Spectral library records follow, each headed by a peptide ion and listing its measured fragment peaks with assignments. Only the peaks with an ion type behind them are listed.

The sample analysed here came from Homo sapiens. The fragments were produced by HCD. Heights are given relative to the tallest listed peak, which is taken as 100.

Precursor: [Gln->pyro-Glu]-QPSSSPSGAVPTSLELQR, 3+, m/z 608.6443
171.114 7 int(AV)
175.119 7 y1
181.098 7 a2
199.109 14 int(PT)
209.093 8 b2
268.131 9 a3
296.126 16 b3
313.151 39 int(PSGA)
412.221 28 int(PSGAV)
416.263 17 y3
452.177 16 b5-18
463.258 15 y8-18^2
472.265 65 y8^2
545.305 20 y4
693.284 15 b8-18
745.424 41 y6
782.340 8 b9
846.475 33 y7
925.516 30 y8-18
943.525 100 y8
Confidence in the match: near certain

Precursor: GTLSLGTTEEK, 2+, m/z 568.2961
129.102 4 y1-18
130.086 4 y1-17
131.081 6 a2
141.066 2 b2-18
147.113 5 y1
159.077 9 b2
173.128 6 int(LS-28)
201.124 11 int(LS)
254.150 29 b3-18
258.145 7 y2-18
272.161 2 b3
276.156 9 y2
341.182 17 b4-18
359.192 10 b4
387.190 2 y3-18
405.199 4 y3
444.282 4 a5
454.267 14 b5-18
472.277 5 b5
506.245 8 y4
559.290 4 prec-18^2
607.294 12 y5
646.309 9 y6-18
664.315 100 y6
759.395 3 y7-18
777.398 36 y7
846.416 6 y8-18
864.431 58 y8
977.512 12 y9
Confidence in the match: near certain